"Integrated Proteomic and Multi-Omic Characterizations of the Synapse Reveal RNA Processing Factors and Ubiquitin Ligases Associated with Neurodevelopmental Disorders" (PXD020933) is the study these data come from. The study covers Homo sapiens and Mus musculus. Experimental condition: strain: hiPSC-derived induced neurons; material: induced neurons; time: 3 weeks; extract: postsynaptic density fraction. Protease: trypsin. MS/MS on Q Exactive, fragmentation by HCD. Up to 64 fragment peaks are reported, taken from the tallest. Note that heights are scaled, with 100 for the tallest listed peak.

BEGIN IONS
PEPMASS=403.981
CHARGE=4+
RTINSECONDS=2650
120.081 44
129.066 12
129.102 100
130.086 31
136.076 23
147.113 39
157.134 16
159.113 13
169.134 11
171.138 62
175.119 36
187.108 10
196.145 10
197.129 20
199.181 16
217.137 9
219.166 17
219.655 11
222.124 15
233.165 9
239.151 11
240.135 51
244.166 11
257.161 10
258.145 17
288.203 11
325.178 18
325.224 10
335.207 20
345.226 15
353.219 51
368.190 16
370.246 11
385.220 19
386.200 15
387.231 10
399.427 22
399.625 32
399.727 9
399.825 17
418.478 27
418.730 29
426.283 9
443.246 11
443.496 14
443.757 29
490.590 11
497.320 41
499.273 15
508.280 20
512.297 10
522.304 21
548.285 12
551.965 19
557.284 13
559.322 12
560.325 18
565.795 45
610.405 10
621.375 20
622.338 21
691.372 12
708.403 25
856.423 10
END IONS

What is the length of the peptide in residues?
Peptide length = 13 residues.

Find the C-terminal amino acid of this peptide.
K = lysine.

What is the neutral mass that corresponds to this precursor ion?
Mass (neutral) 1611.895 Da, computed as (m/z − 1.00728) × 4.

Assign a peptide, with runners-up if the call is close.
  QKIIDEIRDLNQK - 99%

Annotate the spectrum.
129.102: y1-18, 130.086: y1-17, 147.113: y1, 233.165: b4-18(2+), 239.151: b2-18, 240.135: b2-17, 257.161: b2, 258.145: y2-17, 353.219: b3-17, 370.246: b3, 385.220: int IRD, 399.727: precursor-17(4+), 443.757: y7(2+), 499.273: y8-18(2+), 508.280: y8(2+), 557.284: y9-17(2+), 565.795: y9(2+), 622.338: y10(2+)

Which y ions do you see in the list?
y1, y7, y8, y9 and y10.

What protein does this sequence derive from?
Kinesin heavy chain isoform 5C (KIF5C, O60282, Homo sapiens), residues 729 to 741.